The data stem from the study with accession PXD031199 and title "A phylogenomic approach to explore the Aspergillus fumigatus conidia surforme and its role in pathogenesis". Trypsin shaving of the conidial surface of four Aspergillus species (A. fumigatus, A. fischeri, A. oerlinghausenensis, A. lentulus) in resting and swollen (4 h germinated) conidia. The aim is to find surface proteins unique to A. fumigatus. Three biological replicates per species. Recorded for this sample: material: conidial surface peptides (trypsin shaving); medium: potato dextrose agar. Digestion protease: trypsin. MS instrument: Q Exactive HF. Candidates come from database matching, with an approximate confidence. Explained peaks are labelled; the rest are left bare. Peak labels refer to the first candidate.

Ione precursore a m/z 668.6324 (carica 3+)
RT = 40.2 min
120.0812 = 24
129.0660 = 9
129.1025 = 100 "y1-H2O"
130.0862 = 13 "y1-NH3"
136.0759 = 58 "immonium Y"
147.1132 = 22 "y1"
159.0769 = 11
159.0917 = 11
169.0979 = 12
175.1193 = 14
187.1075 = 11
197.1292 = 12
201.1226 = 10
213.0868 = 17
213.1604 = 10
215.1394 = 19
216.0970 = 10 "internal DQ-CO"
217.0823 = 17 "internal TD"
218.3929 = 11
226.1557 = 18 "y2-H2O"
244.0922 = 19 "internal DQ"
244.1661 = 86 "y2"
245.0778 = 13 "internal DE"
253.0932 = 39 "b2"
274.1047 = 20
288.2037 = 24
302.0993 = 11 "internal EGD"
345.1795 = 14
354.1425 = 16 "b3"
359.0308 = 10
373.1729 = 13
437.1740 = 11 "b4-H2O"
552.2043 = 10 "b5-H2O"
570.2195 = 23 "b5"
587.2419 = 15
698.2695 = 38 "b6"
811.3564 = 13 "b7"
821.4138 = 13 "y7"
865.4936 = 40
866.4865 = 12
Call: DHTTDQLNEEGDEYIPK
Confidence: 0.99
Elemental formula: C84H126N22O35; Backbone bonds with an ion: 8 of 16; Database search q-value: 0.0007; Neutral mass: 2002.875 Da; Stretches of unproven order: D1-H2, T4-D5, N8-E10, G11-I15